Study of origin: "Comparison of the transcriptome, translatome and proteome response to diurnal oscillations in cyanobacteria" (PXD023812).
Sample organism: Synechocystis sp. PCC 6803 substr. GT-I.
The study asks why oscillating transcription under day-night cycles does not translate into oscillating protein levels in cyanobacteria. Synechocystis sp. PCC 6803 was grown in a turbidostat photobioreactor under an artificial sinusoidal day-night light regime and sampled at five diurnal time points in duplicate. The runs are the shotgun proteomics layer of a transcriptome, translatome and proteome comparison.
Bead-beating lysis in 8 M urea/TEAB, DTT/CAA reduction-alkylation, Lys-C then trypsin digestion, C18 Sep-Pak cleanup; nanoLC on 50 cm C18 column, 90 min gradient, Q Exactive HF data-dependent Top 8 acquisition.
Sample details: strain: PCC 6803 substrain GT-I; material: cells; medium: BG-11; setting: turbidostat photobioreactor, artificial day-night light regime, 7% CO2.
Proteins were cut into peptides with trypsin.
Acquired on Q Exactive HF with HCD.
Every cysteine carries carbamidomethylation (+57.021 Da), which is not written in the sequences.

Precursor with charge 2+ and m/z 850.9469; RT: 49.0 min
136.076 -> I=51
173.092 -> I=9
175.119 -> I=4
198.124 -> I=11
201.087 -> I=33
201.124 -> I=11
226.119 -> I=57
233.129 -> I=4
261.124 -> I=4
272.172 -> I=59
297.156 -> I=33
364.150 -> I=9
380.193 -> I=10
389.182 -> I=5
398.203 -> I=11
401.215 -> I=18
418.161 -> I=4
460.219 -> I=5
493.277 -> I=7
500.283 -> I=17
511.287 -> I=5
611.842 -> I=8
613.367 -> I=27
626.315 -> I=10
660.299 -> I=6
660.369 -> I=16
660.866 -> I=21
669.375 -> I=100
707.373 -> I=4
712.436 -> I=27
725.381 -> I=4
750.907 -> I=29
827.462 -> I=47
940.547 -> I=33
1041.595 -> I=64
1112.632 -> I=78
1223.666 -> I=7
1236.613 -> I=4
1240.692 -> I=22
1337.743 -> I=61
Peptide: AEYPQATIDVIVEPR
Conf.: 0.99
Calculated monoisotopic mass: 1699.8781 Da | Error: +0.7 ppm | Matched intensity: 95% | Bonds covered: 13 of 14 | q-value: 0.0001 | Protein's organism: Synechocystis sp.
Interpreted peaks: 136.076 is imm(Y), 173.092 is a2+, 175.119 is y1+, 198.124 is internal PQ-CO, 201.087 is b2+, 226.119 is internal PQ, 233.129 is internal YP-CO, 261.124 is internal YP, 272.172 is y2+, 297.156 is internal PQA, 364.150 is b3+, 389.182 is internal YPQ, 398.203 is internal PQAT, 401.215 is y3+, 460.219 is internal YPQA, 500.283 is y4+, 511.287 is internal PQATI, 611.842 is y11-H2O++, 613.367 is y5+, 626.315 is internal PQATID, 660.299 is b6+, 660.369 is y12-H2O++, 660.866 is y12-NH3++, 669.375 is y12++, 712.436 is y6+, 750.907 is y13++, 827.462 is y7+, 940.547 is y8+, 1041.595 is y9+, 1112.632 is y10+, 1223.666 is y11-NH3+, 1240.692 is y11+, 1337.743 is y12+